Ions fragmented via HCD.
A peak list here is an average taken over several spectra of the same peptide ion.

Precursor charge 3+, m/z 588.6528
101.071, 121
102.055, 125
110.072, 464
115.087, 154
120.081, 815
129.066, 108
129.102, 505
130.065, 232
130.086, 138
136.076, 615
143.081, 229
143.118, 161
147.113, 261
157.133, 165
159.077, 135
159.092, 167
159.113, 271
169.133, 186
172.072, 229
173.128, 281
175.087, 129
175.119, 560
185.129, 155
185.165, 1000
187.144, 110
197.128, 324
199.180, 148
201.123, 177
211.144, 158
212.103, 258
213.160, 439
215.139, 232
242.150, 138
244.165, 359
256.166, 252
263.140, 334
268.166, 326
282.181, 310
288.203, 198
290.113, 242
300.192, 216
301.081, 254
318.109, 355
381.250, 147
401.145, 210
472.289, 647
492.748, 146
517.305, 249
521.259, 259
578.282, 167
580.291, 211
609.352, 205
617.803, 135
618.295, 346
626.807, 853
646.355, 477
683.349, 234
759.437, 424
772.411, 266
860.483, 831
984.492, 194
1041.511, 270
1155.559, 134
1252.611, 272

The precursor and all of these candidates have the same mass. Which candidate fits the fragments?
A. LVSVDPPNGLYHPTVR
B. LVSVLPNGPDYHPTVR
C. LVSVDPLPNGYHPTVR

B - LVSVLPNGPDYHPTVR. Counting the matched b and y ions gives 8 for A, 14 for B and 8 for C.

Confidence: very strong, 99%
Fragment ions: 175.12 (y1) | 472.29 (y4) | 609.35 (y5) | 772.41 (y6) | 984.49 (y8) | 492.75 (y8^2) | 1041.51 (y9) | 521.26 (y9^2) | 578.28 (y10^2) | 1252.61 (y11) | 626.81 (y11^2) | 683.35 (y12^2) | 213.16 (b2) | 300.19 (b3) | 617.80 (y11-18^2) | 618.30 (y11-17^2) | 282.18 (b3-18) | 381.25 (b4-18) | 860.48 (b9-17) | 185.17 (a2) | 172.07 (internal-NG) | 173.13 (internal-TV-28) | 201.12 (internal-TV) | 211.14 (internal-LP) | 212.10 (internal-PN) | 110.07 (H immonium) | 136.08 (Y immonium)